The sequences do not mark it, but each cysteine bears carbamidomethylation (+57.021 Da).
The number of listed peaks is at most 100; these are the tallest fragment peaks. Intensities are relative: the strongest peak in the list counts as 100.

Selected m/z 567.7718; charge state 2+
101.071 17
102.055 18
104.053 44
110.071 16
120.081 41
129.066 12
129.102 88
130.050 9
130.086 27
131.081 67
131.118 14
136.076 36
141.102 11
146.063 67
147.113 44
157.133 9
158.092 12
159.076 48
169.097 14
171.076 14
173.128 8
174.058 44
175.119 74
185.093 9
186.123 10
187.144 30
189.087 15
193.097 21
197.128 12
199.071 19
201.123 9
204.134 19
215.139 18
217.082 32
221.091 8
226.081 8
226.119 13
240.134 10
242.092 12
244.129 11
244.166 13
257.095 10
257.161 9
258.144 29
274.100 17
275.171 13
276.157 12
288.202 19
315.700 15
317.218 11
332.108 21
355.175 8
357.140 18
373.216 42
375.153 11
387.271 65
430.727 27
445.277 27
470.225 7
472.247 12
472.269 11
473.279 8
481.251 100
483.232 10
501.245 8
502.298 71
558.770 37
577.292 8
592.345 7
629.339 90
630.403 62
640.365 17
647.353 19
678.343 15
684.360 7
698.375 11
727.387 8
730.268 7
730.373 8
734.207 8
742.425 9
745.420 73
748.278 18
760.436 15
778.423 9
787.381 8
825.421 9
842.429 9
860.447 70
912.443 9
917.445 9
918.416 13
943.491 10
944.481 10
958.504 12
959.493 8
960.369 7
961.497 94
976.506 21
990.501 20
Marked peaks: 175.119: y1 +R; 288.202: y2 +L; 387.271: y3 +V; 502.298: y4 +D; 315.700: y5^2+ +K; 745.420: y6 +D; 373.216: y6^2+; 860.447: y7 +D; 430.727: y7^2+; 961.497: y8 +T; 481.251: y8^2+; 174.058: b1 +(ac)-M; 748.278: b6; 158.092: y1-17; 842.429: y7-18; 943.491: y8-18; 472.247: y8-18^2+; 257.095: b2-18; 730.268: b6-18; 146.063: a1; 558.770: prec-18^2+; 189.087: internal-TD-28; 199.071: internal-TD-18; 217.082: internal-TD; 244.129: internal-DK; 332.108: internal-TDD; 104.053: imm. M
First choice: (ac)-MTDDKDVLR
How sure: high, 90%
Modified residues: acetylation on the N-terminus
Molecular formula: C46H79N13O18S
Share of listed intensity explained: 44%
Protein's organism: Homo sapiens
Measured neutral mass: 1133.529 Da
Order taken from the database: none

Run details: Source species: Homo sapiens. Sample conditions: material: cell line; strain: PEO4. The sample was digested using trypsin. Tandem mass spectra were obtained by HCD.